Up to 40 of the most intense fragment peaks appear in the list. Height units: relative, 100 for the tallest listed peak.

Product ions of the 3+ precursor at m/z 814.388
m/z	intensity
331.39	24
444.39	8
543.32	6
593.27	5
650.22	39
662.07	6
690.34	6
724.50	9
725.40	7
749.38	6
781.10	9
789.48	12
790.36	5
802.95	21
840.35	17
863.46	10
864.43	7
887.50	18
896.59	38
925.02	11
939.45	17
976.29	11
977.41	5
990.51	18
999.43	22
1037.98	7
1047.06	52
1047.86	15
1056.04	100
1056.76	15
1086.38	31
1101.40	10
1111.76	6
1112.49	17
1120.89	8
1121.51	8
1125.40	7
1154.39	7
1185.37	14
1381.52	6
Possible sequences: {"TVSVEKNETLGGTC(+45.99)LNVGC(+45.99)IPSK": "99%"}
Modifications: methylthio (MMTS) blocking on C14 and methylthio (MMTS) blocking on C19 | Molecular formula: C100H173N27O35S4 | Calculated mass: 2440.1470 Da | Share of listed intensity explained: 69% | Bonds covered: 11 of 22 | Source protein: Dihydrolipoyl dehydrogenase (BEMITA_LOCUS11262, A0A7S5HGS6) | Location: 64-86 | Organism: Bemisia tabaci | Residues the ladder does not order: T1-V2, S3-E8, T9-L10, G11-T13, P21-K23
Ions assigned:
| m/z | ion |
|---|---|
| 1056.04 | b20++ |
| 1047.06 | b20-H2O++ |
| 650.22 | y6 |
| 896.59 | b17++ |
| 331.39 | y3 |
| 999.43 | b19++ |
| 887.50 | b8 |
| 990.51 | b19-H2O++ |
| 1112.49 | y21-H2O++ or y21-NH3++ |
| 976.29 | y9 |
| 925.02 | b18++ |
| 863.46 | y8 |
| 1101.40 | b10 |
| 781.10 | b15-H2O++ or y22+++ |
| 724.50 | b14-H2O++ |
| 1121.51 | y21++ |
| 444.39 | y4 |
| 1125.40 | y10 |
| 864.43 | y8 isotope |
| 749.38 | y7 |
| 662.07 | y13-H2O++ |
| 593.27 | y5 |
| 977.41 | y9 isotope |

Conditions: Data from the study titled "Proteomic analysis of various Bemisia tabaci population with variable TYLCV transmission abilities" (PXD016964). Sample source (organism): Bemisia tabaci. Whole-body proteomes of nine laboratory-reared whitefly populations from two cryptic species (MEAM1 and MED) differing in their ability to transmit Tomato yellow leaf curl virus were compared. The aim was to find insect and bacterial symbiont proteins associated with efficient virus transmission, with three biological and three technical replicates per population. Sample details: material: whole adult insects; medium: cotton seedlings. The digestion used trypsin. Instrument: LTQ Orbitrap Velos. Expect fragment mass errors of up to 0.5 m/z.